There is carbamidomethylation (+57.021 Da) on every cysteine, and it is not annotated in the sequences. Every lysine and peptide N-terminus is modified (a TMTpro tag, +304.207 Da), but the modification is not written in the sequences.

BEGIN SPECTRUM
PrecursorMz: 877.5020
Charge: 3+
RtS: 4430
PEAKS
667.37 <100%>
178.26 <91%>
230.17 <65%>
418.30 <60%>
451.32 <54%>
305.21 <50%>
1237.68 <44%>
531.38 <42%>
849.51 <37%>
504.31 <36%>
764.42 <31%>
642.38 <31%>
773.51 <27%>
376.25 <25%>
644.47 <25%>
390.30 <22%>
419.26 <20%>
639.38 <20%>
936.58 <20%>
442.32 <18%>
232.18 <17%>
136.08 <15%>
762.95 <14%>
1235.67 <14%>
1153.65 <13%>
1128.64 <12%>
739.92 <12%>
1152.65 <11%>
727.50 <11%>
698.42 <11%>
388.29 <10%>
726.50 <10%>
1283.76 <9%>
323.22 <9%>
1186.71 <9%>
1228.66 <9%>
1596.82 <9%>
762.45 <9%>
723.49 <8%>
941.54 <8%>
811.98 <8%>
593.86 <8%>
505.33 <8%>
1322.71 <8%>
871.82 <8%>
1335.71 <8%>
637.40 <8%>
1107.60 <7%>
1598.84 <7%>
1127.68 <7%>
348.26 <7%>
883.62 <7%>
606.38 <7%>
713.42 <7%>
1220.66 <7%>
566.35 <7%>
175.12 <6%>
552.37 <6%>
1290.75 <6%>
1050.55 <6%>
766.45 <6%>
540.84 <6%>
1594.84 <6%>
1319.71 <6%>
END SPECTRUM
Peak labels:
Y immonium	136.08
intact tag	305.21
a_1	390.30
b_1	418.30
y_2 2+	442.32
y_1	451.32
b_2	531.38
b_3	644.47
y_7 2+	739.92
b_4	773.51
prec-NH3 3+	871.82
y_2	883.62
b_5	936.58
y_12 2+	1050.55
y_4	1127.68
b_7	1152.65
b_7 M+1	1153.65
y_5	1290.75
b_9-H2O	1322.71
Best candidate: LLLEYTDTSYEDKK
Probability: 0.99
Modifications: only the fixed ones; Theoretical neutral mass: 2629.4672 Da; Intensity explained: 34%; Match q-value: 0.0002; Stretches of unproven order: T6-D7, T8-S9, E11-D12

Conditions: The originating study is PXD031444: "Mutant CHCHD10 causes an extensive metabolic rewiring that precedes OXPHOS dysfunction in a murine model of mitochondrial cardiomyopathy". This sample is of Mus musculus origin. Conditions of this sample: material: heart. Protease: trypsin. The mass spectrometer used was Orbitrap Fusion Lumos, with HCD as the fragmentation method.